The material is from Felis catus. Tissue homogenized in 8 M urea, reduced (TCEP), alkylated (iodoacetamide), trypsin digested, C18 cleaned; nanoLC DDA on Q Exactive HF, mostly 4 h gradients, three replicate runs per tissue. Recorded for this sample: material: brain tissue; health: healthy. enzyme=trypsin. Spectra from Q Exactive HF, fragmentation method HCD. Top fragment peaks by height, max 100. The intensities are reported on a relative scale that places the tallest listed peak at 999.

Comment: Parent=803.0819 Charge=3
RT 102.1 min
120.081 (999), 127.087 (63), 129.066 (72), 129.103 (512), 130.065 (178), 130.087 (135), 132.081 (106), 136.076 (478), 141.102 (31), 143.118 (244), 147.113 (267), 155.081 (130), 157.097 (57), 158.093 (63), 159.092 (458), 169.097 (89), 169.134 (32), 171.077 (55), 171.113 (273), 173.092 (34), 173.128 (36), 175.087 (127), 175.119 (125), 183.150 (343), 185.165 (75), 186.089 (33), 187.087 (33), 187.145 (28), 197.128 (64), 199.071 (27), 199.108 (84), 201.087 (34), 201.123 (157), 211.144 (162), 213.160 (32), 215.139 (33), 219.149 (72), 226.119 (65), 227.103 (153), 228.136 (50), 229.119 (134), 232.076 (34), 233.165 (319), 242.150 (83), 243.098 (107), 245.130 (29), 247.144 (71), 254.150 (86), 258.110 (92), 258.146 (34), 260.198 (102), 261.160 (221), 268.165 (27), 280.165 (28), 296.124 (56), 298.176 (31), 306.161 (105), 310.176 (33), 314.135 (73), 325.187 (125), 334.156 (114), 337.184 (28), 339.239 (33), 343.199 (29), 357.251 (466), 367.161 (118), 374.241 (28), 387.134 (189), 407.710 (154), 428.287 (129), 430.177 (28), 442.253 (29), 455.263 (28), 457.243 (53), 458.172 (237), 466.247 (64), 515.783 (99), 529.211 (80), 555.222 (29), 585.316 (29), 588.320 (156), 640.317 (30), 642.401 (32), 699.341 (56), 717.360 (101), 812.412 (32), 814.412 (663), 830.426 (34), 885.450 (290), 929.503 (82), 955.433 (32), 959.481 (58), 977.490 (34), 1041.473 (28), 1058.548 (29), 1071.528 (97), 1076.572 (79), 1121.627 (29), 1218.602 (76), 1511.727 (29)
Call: ESKKEDLVFIFWAPEC[Carbamidomethyl]APLK - 99%
Elemental formula: C113H171N25O31S
Precursor error: -2.3 ppm
Matched intensity: 47%
Cleavages seen: 14 of 19
Source protein: ADF-H domain-containing protein (MANF, A0ABI7ZQ15)
Location: 137-156
Precursor neutral mass: 2406.224 Da
Residues the ladder does not order: E1-K3, K4-L7
Peaks accounted for: 120.08 is immonium F, 129.10 is y1-18, 130.09 is y1-17, 147.11 is y1, 159.09 is immonium W, 173.09 is b3(2+), 199.07 is b2-18, 228.14 is b4-18(2+), 260.20 is y2, 339.24 is y3-18, 357.25 is y3, 387.13 is internal-PEC[Carbamidomethyl], 407.71 is y7(2+), 428.29 is y4, 455.26 is b4-18, 458.17 is internal-APEC[Carbamidomethyl], 555.22 is internal-PEC[Carbamidomethyl]AP, 588.32 is y5, 717.36 is y6, 812.41 is b7-18, 814.41 is y7, 830.43 is b7, 885.45 is y8, 929.50 is b8, 959.48 is y16-17(2+), 1058.55 is b9-18, 1071.53 is y9, 1076.57 is b9, 1218.60 is y10